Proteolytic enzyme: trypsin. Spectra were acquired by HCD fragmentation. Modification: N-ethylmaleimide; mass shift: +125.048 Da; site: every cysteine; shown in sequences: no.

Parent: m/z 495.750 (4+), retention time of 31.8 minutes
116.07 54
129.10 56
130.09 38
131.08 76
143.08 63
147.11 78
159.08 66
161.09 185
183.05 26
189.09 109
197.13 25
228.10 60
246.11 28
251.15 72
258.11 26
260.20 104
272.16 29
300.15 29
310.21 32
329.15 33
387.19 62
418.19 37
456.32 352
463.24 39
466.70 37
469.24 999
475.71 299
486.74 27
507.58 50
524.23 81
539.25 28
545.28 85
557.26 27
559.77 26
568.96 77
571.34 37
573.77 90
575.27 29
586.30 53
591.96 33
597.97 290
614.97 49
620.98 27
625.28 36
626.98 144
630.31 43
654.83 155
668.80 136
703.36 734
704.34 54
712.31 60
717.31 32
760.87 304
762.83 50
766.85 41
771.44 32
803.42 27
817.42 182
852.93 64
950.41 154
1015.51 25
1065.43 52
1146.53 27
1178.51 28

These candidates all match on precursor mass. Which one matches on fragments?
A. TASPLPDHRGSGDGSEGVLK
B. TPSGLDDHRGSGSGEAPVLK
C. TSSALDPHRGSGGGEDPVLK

Select C (TSSALDPHRGSGGGEDPVLK).

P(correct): 99%
Peak annotations:
m/z 147.11: y1
m/z 260.20: y2
m/z 456.32: y4
m/z 571.34: y5
m/z 1015.51: y11
m/z 586.30: y12++
m/z 654.83: y13++
m/z 703.36: y14++
m/z 469.24: y14+++
m/z 760.87: y15++
m/z 507.58: y15+++
m/z 817.42: y16++
m/z 545.28: y16+++
m/z 852.93: y17++
m/z 568.96: y17+++
m/z 597.97: y18+++
m/z 626.98: y19+++
m/z 189.09: b2
m/z 575.27: b6
m/z 762.83: b16++
m/z 129.10: y1-H2O
m/z 130.09: y1-NH3
m/z 258.11: b3-H2O
m/z 329.15: b4-H2O
m/z 557.26: b6-H2O
m/z 161.09: a2
m/z 131.08: internal SA-CO
m/z 159.08: internal SA
m/z 197.13: internal PV
m/z 228.10: internal SSA-H2O
m/z 246.11: internal SSA
m/z 272.16: internal SAL
m/z 300.15: internal ALD
m/z 310.21: internal PVL
m/z 387.19: internal SALD